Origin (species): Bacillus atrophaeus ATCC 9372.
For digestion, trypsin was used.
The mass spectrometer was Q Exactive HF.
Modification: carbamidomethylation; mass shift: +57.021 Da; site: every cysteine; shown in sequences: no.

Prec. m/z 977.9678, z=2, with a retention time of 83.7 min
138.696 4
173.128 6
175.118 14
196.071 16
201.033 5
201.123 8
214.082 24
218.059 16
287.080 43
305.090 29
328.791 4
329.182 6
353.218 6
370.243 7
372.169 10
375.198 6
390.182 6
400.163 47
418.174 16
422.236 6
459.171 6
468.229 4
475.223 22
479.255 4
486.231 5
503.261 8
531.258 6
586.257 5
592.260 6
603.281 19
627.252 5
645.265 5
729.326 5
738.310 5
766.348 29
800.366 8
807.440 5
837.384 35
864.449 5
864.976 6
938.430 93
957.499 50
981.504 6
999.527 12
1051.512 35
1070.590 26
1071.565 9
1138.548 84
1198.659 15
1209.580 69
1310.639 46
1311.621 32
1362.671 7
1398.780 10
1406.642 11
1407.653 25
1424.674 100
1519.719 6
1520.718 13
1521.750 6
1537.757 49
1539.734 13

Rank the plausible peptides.
1) GCSIINTASITAYQGNER - 99%

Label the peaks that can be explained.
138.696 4 ?
173.128 6 internal-SI-CO
175.118 14 y1
196.071 16 ?
201.033 5 ?
201.123 8 internal-SI
214.082 24 ?
218.059 16 b2
287.080 43 b3-H2O
305.090 29 b3
328.791 4 ?
329.182 6 internal-INT
353.218 6 ?
370.243 7 ?
372.169 10 ?
375.198 6 ?
390.182 6 a4
400.163 47 b4-H2O
418.174 16 b4
422.236 6 ?
459.171 6 ?
468.229 4 ?
475.223 22 y4
479.255 4 ?
486.231 5 ?
503.261 8 a5
531.258 6 b5
586.257 5 y5-NH3
592.260 6 ?
603.281 19 y5
627.252 5 ?
645.265 5 ?
729.326 5 b7-NH3
738.310 5 ?
766.348 29 y6
800.366 8 b8-NH3
807.440 5 ?
837.384 35 y7
864.449 5 ?
864.976 6 ?
938.430 93 y8
957.499 50 ?
981.504 6 ?
999.527 12 ?
1051.512 35 y9
1070.590 26 ?
1071.565 9 ?
1138.548 84 y10
1198.659 15 ?
1209.580 69 y11
1310.639 46 y12
1311.621 32 ?
1362.671 7 ?
1398.780 10 ?
1406.642 11 ?
1407.653 25 y13-NH3
1424.674 100 y13
1519.719 6 b15-H2O
1520.718 13 b15-NH3
1521.750 6 ?
1537.757 49 ?
1539.734 13 ?

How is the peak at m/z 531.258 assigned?
Ion: b5. m/z: 531.258. Corresponds to the first 5 residues (GCSII), charge 1+.

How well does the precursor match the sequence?
That is an error of -0.2 ppm, since the calculated m/z is 977.9680.

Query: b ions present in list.
b2, b3, b4 and b5.